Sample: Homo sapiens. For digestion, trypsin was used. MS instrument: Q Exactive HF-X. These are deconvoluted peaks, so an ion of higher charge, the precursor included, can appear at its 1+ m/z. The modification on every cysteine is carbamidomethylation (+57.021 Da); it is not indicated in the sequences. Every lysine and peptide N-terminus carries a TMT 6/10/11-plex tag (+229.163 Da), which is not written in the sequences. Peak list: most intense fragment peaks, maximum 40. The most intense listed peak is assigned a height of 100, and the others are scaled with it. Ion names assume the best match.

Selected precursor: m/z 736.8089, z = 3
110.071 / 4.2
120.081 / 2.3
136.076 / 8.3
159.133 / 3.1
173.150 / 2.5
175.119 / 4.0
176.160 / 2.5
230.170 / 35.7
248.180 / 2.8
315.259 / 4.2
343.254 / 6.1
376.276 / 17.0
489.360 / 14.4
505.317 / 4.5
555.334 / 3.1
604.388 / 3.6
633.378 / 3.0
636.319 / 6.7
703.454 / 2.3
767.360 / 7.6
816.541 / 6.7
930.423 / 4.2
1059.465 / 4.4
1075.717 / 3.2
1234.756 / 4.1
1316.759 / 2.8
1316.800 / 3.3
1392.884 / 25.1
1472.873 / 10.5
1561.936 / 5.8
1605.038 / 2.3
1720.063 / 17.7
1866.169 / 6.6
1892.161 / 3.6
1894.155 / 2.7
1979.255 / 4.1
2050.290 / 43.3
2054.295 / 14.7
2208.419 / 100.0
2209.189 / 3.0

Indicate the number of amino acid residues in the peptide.
Number of residues: 11.

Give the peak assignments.
| m/z | ion |
|---|---|
| 376.276 | y1 |
| 489.360 | y2 |
| 604.388 | y3 |
| 703.454 | y4 |
| 816.541 | y5 |
| 1866.169 | y10 |
| 343.254 | b1 |
| 1392.884 | b6 |
| 1605.038 | b8 |
| 1720.063 | b9 |
| 315.259 | a1 |
| 2208.419 | precursor |
| 136.076 | imm(Y) |
| 230.170 | tag ion |

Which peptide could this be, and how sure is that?
- IYKKGDIVDIK	0.99

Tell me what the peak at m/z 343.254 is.
It is b1 at m/z 343.254: the first residue (I), charge 1+.